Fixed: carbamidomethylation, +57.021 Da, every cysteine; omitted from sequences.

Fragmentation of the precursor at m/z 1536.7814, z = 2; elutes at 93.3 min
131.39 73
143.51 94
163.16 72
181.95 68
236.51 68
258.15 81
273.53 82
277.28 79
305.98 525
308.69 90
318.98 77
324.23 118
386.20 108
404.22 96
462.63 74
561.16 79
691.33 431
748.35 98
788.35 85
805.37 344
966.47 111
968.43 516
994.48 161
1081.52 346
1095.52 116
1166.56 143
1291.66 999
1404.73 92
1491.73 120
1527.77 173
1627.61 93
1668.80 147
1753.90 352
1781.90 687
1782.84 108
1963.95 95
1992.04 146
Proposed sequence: RCASTATFVTAGSSLASLPILYNGTEEQK (0.90)
Error: +8.1 ppm
Protein: Acyl-CoA dehydrogenase, short-chain specific (acdB, Q188I5)
Position in protein: 77-105
Protein's organism: Clostridioides difficile
Stretches of unproven order: R1-T7, F8-V9, G12-S17, P19-I20, G24-E26, E27-K29
Ion assignments:
131.39 73 unassigned
143.51 94 unassigned
163.16 72 unassigned
181.95 68 unassigned
236.51 68 unassigned
258.15 81 y2-NH3
273.53 82 unassigned
277.28 79 unassigned
305.98 525 unassigned
308.69 90 unassigned
318.98 77 unassigned
324.23 118 int LPI
386.20 108 y3-H2O
404.22 96 y3
462.63 74 unassigned
561.16 79 unassigned
691.33 431 y6
748.35 98 b7
788.35 85 y7-NH3
805.37 344 y7
966.47 111 unassigned
968.43 516 y8
994.48 161 b9
1081.52 346 y9
1095.52 116 b10
1166.56 143 b11
1291.66 999 y11
1404.73 92 y12
1491.73 120 unassigned
1527.77 173 p-H2O²⁺
1627.61 93 unassigned
1668.80 147 b17
1753.90 352 a18
1781.90 687 b18
1782.84 108 unassigned
1963.95 95 unassigned
1992.04 146 b20

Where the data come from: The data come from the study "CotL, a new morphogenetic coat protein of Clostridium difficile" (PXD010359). The specimen is from Clostridioides difficile 630. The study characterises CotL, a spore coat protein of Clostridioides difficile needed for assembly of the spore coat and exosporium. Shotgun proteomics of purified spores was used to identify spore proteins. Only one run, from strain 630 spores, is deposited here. Spore protein pellets in 8 M urea/100 mM NH4HCO3, sonicated, reduced (TCEP), alkylated (iodoacetamide), digested with Lys-C then trypsin, C18 desalted; nLC-1000 coupled to Q Exactive HF, DDA. Sample details: strain: 630; material: spores; extract: total spore proteins, urea 8 M. Proteins were digested with trypsin. Instrument = Q Exactive HF; fragmentation = HCD.